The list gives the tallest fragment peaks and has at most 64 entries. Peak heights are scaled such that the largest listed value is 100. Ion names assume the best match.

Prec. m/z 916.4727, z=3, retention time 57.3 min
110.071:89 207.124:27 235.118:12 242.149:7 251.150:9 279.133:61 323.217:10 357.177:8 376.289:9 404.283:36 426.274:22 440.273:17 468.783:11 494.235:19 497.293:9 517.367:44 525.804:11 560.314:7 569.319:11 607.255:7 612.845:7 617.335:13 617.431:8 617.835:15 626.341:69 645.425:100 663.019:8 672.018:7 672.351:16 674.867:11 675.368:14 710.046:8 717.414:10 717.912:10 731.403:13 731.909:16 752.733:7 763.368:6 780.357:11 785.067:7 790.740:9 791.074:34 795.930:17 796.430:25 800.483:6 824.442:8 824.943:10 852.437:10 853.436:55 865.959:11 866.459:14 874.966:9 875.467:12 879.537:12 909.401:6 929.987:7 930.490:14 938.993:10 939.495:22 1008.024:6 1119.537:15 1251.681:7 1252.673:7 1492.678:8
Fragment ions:
645.425 b3
110.071 immonium H
626.341 b10^2
279.133 y2
517.367 b2
404.283 b1
207.124 int. PH-28
796.430 b13^2 isotope
939.495 b16^2 isotope
494.235 int. HLQD
440.273 b5^2
795.930 b13^2
731.909 b12^2 isotope
617.835 b10-17^2
866.459 b15-17^2
675.368 b11^2 isotope
930.490 b16-18^2 isotope
731.403 b12^2
617.335 b10-18^2
879.537 b5
875.467 b15^2 isotope
235.118 int. PH
468.783 b6^2
674.867 b11^2
569.319 b9^2
865.959 b15-18^2
525.804 b8^2
938.993 b16^2
824.943 b14^2 isotope
497.293 b7^2
251.150 int. HL
376.289 a1
874.966 b15^2
617.431 a3
357.177 int. LQD
824.442 b14^2
1251.681 b10
929.987 b16-18^2
242.149 int. IQ
560.314 b9-18^2
Matches:
1. (+304.21)-VIQPHGGGSNPLEGTQHLQDVPY (prob. 0.99)
Mods: a TMTpro tag on the N-terminus; Precursor error: -1.3 ppm; Matched intensity: 74%; Bond coverage: 16 of 22; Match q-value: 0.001; Species: Homo sapiens; Neutral mass: 2746.396 Da

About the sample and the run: organism=Homo sapiens. Sample details: material: cells. The protease here was trypsin. Precursors were fragmented using HCD.